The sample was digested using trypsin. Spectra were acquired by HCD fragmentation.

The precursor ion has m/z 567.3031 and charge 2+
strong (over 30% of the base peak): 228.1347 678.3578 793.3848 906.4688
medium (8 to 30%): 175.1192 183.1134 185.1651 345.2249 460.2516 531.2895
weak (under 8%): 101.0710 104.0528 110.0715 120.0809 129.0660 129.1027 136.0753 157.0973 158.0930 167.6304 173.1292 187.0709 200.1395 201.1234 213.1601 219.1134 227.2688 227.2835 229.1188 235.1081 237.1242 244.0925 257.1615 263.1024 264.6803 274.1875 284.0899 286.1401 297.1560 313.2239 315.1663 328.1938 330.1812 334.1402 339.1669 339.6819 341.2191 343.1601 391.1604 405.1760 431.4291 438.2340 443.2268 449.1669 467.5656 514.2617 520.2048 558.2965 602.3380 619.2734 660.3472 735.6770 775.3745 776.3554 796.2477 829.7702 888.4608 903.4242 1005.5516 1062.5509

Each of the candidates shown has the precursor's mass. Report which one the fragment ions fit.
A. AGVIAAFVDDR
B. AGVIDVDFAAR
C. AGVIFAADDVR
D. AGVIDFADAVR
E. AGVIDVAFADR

It's D: AGVIDFADAVR. Number of matched b and y ions: 9 for A, 11 for B, 9 for C, 13 for D and 10 for E.

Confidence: 99%
Fragment annotation:
mz,ion
175.1192,y1
274.1875,y2
345.2249,y3
460.2516,y4
531.2895,y5
678.3578,y6
339.6819,y6^2
793.3848,y7
906.4688,y8
1062.5509,y10
129.0660,b2
228.1347,b3
341.2191,b4
158.0930,y1-NH3
257.1615,y2-NH3
443.2268,y4-NH3
514.2617,y5-NH3
660.3472,y6-H2O
775.3745,y7-H2O
776.3554,y7-NH3
888.4608,y8-H2O
438.2340,b5-H2O
101.0710,a2
200.1395,a3
313.2239,a4
558.2965,p-H2O^2
129.1027,int. GV-CO
157.0973,int. GV
185.1651,int. VI-CO
187.0709,int. AD
201.1234,int. ID-CO
213.1601,int. VI
219.1134,int. FA
229.1188,int. ID
235.1081,int. DF-CO
263.1024,int. DF
286.1401,int. DAV
334.1402,int. DFA
405.1760,int. FADA
449.1669,int. DFAD
120.0809,imm F